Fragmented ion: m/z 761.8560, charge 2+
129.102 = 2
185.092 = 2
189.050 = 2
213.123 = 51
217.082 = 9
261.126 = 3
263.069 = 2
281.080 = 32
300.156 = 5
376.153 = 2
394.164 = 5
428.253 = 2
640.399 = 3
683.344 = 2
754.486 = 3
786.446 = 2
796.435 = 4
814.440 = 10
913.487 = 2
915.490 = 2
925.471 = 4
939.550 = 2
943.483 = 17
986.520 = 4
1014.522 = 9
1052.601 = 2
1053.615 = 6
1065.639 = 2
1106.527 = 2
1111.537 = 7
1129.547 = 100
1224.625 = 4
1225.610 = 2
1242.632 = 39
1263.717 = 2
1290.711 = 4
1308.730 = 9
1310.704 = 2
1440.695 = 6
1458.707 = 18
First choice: ESSIRQLEADIM(+15.99)D, very strong, 99%
PTMs: oxidation on M12
Intensity explained: 68%
Bonds covered: 6 of 12
Protein match: Syntaxin-7 (STX7, O15400)
Position in protein: 172-184
Taxon: Homo sapiens
Precursor neutral mass: 1521.697 Da
Order not fixed by the main ion series: E1-S2, S3-L7, M12-D13
Peak assignments: 217.082 [b2+], 261.126 [int(IM(+15.99))], 263.069 [y2-H2O+], 281.080 [y2+], 300.156 [int(ADI)], 376.153 [y3-H2O+], 394.164 [y3+], 683.344 [b6-H2O+], 786.446 [a7+], 796.435 [b7-H2O+], 814.440 [b7+], 915.490 [a8+], 925.471 [b8-H2O+], 943.483 [b8+], 986.520 [a9+], 1014.522 [b9+], 1111.537 [b10-H2O+], 1129.547 [b10+], 1224.625 [b11-H2O+], 1225.610 [b11-NH3+], 1242.632 [b11+]

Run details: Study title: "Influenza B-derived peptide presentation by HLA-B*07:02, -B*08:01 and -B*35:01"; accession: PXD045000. The sample was prepared from Homo sapiens. The sample: strain: C1R.B*07:02; material: B-lymphoblastoid cells; genotype: transfected with HLA-B*07:02; treatment: uninfected; extract: HLA class I peptides immunopurified with W6/32 antibody; fraction: pool 7. Keep in mind that nobody digested this sample with a protease before measuring it. The spectra were recorded on Q Exactive.